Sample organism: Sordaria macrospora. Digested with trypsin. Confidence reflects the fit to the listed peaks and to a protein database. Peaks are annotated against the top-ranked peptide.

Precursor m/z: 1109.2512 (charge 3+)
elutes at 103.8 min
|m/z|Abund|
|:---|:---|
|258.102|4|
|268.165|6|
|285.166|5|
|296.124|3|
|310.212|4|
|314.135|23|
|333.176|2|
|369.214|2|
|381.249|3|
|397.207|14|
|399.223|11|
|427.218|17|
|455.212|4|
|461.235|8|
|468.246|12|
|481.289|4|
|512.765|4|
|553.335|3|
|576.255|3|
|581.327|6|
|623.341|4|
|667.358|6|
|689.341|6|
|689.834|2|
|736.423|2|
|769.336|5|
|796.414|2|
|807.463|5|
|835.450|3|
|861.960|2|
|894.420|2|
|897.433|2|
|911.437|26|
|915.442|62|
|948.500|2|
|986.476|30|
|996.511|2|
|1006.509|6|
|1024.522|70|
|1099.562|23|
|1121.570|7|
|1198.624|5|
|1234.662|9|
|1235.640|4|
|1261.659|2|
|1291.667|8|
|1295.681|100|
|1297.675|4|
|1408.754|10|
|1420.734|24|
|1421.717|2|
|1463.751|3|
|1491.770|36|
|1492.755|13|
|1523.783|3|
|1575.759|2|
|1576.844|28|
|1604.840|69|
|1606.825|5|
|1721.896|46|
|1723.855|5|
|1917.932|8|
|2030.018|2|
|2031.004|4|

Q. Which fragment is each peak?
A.
mz,ion
268.165,int. PLG
285.166,b2
296.124,int. PTD-H2O
310.212,int. LPV
314.135,int. PTD
333.176,y3
381.249,int. LPLG
397.207,int. PLGE
427.218,int. IPTD
455.212,int. EDLP
461.235,y5
468.246,int. PLGEA
481.289,b4
512.765,b8 2+
576.255,y6
581.327,int. PLGEAI
623.341,int. PTDLPV
667.358,b5
689.341,y7
796.414,b6
894.420,b7-NH3
897.433,y9-H2O
911.437,b7
915.442,y9
986.476,y10
1006.509,b8-H2O
1024.522,b8
1099.562,y11
1121.570,b9
1198.624,y12
1234.662,b10
1291.667,b11
1295.681,y13
1408.754,y14
1420.734,b12
1463.751,y28-H2O 2+
1491.770,b13
1523.783,y15
1576.844,a14
1604.840,b14
1606.825,y16-H2O
1721.896,y17
1917.932,b17

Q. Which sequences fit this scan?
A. RQPVWEDLPLGEAIPTDLPVLAPELDGAADK (firm)

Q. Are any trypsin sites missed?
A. Yes, 1: after R1.